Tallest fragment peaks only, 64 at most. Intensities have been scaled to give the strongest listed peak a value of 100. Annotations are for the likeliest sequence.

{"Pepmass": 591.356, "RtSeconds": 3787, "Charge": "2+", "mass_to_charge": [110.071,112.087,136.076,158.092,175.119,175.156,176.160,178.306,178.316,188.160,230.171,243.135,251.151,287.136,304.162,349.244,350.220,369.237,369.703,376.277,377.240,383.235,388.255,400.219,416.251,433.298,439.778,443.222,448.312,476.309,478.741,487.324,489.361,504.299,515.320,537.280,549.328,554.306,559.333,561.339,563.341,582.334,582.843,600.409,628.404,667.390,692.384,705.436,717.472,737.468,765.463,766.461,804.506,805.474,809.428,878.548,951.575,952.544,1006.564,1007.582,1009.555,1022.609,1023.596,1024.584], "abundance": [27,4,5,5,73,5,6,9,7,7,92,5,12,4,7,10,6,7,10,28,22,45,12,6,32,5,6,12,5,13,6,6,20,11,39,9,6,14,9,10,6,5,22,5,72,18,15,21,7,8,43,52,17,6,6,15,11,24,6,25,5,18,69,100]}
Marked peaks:
mz,ion
175.119,y1
304.162,y2
554.306,y4
667.390,y5
766.461,y6
416.251,b1
515.320,b2
628.404,b3
765.463,b4
383.235,b4^2+
878.548,b5
439.778,b5^2+
1007.582,b6
504.299,b6^2+
158.092,y1-NH3
287.136,y2-NH3
400.219,y3-NH3
537.280,y4-NH3
388.255,a1
487.324,a2
600.409,a3
737.468,a4
582.843,precursor-NH3^2+
243.135,internal-IE
251.151,internal-IH
350.220,internal-VIH
110.071,Imm-H
112.087,Imm-R-NH3
230.171,tag ion
Peptide call: [TMT6plex]-WVIHIER
Chance of being right: 99%
Mods: a TMT 6/10/11-plex tag on the N-terminus; Chemical formula: C53[13C]4H89N14[15N]O12; Monoisotopic mass: 1180.6920 Da; Intensity explained: 57%; Backbone bonds with an ion: 6 of 6; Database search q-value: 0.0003; Stretches of unproven order: none

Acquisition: The sample comes from Arabidopsis thaliana. Sample details: strain: Col-4; material: seedlings; genotype: wild type; medium: half-strength Murashige and Skoog, 1% sucrose, agar; fraction: 5. Digestion of the proteins employed trypsin. The mass spectrometer used was Orbitrap Fusion Lumos, with HCD as the fragmentation method.